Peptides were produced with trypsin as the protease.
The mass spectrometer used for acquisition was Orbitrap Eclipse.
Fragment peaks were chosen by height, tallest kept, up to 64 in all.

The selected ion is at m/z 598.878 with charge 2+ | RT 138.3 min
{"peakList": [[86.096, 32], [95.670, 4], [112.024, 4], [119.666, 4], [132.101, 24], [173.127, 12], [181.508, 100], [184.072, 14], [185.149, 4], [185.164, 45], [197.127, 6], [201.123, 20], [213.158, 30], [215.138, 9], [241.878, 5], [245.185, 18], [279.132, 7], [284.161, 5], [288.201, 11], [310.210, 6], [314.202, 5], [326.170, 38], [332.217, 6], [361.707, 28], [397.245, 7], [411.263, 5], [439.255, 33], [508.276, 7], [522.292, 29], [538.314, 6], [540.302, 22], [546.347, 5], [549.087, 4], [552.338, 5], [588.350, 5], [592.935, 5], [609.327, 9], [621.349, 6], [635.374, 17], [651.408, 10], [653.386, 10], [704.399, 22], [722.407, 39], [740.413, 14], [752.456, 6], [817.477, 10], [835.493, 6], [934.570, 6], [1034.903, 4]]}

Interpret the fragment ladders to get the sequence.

Neutral mass 1195.741 Da (precursor m/z 598.878, 2+).

From the C-terminus, the y series, with water plus one proton (19.018) as its origin:
y1 132.101: +113.083 = L/I
y2 245.185: +113.084 = L/I
y3 332.217: +87.032 = S
y5 546.347: +214.130 = possibly L/I + T
Whole peptide (MH+) minus the last y ion: 650.40 = a stretch of undetermined residues

b ions read from the N-terminal end; the starting point is a proton (1.007):
b2 213.158: +212.151 = possibly L/I + V
b3 310.210: +97.052 = P
b5 538.314: +228.104 = possibly D + L/I, or E + V, or M + P, or N + N
b6 651.408: +113.094 = L/I
b7 752.456: +101.048 = T

Given the precursor mass, the b ion at 752.456 and the y ion at 332.217 break bonds that are 113.08 apart: L/I

Combined: (212.151 Da)P(228.104 Da)LTLSLL. These steps give only the mass of each gap. Read L as L or I.

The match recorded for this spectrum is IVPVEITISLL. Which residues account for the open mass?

Gap 212.151 -> IV (212.152)
Gap 228.104 -> VE (228.111)
Peptide mass: 1195.743 Da (calculated).

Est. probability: 99%
Ion assignments: 185.16 (a2+), 326.17 (int(PVE)), 439.26 (int(PVEI)), 86.10 (imm. L/I), 213.16 (b2+), 132.10 (y1+), 540.30 (int(PVEIT)), 245.19 (y2+), 653.39 (int(PVEITI)), 651.41 (b6+), 538.31 (b5+), 332.22 (y3+), 752.46 (b7+), 310.21 (b3+), 934.57 (b9-H2O+), 546.35 (y5+), 314.20 (y3-H2O+)